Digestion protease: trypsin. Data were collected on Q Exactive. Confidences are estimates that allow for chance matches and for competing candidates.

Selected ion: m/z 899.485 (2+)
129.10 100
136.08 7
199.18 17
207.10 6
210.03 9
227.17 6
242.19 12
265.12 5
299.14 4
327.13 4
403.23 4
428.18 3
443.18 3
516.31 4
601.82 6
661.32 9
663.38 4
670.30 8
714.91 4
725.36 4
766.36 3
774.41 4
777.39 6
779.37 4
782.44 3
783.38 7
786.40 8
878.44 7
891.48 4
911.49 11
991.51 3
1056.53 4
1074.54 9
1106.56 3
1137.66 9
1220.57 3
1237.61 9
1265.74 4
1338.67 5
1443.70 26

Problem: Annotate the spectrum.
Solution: {"207.10": "y2 +TS", "661.32": "y5 +KYY", "774.41": "y6 +L", "1443.70": "y12", "786.40": "y13(2+) +K", "227.17": "b2 +IL", "911.49": "b8", "1137.66": "b10 +LL", "1265.74": "b11 +K", "714.91": "b12(2+) +Y", "777.39": "y13-H2O(2+)", "199.18": "a2", "428.18": "int YYT", "443.18": "int PTDE", "670.30": "int PTDENL", "136.08": "Imm-Y"}

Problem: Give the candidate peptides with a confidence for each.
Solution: ILKPTDENLLKYYTS
P(correct): 99%

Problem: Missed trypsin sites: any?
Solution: 1: after K11.

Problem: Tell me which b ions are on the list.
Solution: b2, b8, b10, b11 and b12.

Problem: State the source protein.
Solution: Large ribosomal subunit protein uL15m (MRPL15, Q9P015, Homo sapiens), residues 282 to 296.

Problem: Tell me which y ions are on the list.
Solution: y2, y5, y6, y12 and y13.